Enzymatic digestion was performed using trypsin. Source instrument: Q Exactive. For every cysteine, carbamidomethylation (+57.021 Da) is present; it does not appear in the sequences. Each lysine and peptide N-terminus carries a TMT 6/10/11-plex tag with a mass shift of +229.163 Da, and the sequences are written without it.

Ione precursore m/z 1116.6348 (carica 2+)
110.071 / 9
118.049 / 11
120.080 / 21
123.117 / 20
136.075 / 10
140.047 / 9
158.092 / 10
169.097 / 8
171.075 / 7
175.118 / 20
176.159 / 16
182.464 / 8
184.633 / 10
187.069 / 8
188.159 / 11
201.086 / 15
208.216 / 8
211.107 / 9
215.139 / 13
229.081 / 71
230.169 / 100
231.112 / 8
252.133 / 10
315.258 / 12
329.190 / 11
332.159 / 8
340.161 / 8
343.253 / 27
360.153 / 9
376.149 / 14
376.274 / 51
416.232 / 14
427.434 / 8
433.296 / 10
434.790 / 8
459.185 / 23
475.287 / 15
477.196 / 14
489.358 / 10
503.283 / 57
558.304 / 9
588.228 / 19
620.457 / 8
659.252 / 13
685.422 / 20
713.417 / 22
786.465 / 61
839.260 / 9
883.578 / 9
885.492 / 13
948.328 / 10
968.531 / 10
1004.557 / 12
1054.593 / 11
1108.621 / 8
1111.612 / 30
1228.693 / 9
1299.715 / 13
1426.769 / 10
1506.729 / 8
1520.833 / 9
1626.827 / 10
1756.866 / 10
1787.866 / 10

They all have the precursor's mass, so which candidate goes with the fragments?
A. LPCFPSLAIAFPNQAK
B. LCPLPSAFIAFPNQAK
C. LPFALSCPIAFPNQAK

LCPLPSAFIAFPNQAK (B). Count of matched b and y ions: 6 for A, 9 for B and 6 for C.

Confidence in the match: 0.99
Fragment matches:
m/z 120.080: imm. F
m/z 230.169: cleaved tag
m/z 315.258: a1
m/z 340.161: int. PNQ
m/z 343.253: b1
m/z 376.274: y1
m/z 475.287: a2
m/z 503.283: b2
m/z 685.422: a4
m/z 713.417: b4
m/z 786.465: y5
m/z 968.531: b7
m/z 1004.557: y7
m/z 1228.693: b9
m/z 1299.715: b10